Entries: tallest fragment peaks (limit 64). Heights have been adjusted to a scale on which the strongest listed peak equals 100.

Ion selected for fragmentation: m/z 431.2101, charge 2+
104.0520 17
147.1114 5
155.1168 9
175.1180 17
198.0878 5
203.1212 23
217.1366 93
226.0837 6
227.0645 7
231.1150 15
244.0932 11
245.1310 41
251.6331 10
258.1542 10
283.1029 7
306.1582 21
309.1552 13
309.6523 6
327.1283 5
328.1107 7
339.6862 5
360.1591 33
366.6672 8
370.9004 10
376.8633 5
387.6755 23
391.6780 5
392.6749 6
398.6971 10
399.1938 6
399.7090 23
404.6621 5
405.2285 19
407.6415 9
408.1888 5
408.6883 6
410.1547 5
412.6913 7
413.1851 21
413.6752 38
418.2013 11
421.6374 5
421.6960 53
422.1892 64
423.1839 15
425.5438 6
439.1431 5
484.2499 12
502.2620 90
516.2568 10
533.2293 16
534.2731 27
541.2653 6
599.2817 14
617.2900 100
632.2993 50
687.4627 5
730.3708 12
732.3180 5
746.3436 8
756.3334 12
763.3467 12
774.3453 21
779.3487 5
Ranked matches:
1. MIDPETR (0.80)
Measured neutral mass: 860.406 Da
Fragment ions:
M immonium: 104.0520
y1: 175.1180
a2: 217.1366
b2: 245.1310
y4++: 251.6331
y2-H2O: 258.1542
b3: 360.1591
y4-H2O: 484.2499
y4: 502.2620
y5-H2O: 599.2817
y5: 617.2900
y6: 730.3708

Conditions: Method used for fragmentation: HCD. Origin: chemical peptide synthesis.